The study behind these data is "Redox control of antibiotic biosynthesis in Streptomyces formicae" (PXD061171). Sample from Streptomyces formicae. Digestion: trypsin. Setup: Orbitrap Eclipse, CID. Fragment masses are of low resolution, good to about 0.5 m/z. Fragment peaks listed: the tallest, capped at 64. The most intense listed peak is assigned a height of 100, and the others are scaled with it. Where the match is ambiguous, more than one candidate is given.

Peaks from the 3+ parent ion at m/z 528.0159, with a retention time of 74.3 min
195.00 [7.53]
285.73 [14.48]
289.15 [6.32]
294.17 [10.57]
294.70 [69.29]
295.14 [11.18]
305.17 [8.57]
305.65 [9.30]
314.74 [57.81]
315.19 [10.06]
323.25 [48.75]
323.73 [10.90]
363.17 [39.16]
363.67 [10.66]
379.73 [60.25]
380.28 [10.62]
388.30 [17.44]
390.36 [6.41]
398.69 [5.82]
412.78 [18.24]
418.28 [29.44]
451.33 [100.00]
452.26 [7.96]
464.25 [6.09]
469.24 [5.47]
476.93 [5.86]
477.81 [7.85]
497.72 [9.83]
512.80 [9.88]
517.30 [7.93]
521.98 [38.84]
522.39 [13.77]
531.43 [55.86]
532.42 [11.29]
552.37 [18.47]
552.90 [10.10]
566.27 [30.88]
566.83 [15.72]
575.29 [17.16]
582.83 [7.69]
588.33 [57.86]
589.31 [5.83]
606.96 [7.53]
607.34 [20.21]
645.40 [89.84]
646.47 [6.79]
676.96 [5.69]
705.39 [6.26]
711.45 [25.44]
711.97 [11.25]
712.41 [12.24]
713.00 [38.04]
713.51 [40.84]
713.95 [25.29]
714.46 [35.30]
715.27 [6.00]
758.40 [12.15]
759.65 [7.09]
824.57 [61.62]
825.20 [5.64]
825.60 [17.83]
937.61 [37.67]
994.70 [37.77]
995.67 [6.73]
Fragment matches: {"y1": 451.33, "y2": 588.33, "y2²⁺": 294.70, "y3": 645.40, "y3²⁺": 323.25, "y4": 758.40, "y4²⁺": 379.73, "y6²⁺": 477.81, "y8²⁺": 582.83, "b1": 418.28, "b2": 531.43, "b4²⁺": 363.17, "b5": 824.57, "b5²⁺": 412.78, "b6": 937.61, "b7": 994.70, "b7²⁺": 497.72, "b8²⁺": 566.27, "a1": 390.36, "prec-H2O³⁺": 521.98, "y1+i": 452.26, "b2+i": 532.42, "y2+i": 589.31, "y3+i": 646.47, "b7+i": 995.67}
Sequence: (tmtpro)-LLPPVIGHK(tmtpro), 0.99
Mods: a TMTpro tag on the N-terminus and a TMTpro tag on K9
Chemical formula: C63[13C]14H130N14[15N]4O16
Calculated mass: 1581.0263 Da
Precursor mass error: -0.3 ppm
Backbone bonds with an ion: 8 of 8
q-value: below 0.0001
Source protein: 5-carboxymethyl-2-hydroxymuconate delta-isomerase (KY5_5724, A0A291QGK8)
Position in protein: 53-61
Protein's organism: Streptomyces formicae
Precursor neutral mass: 1581.026 Da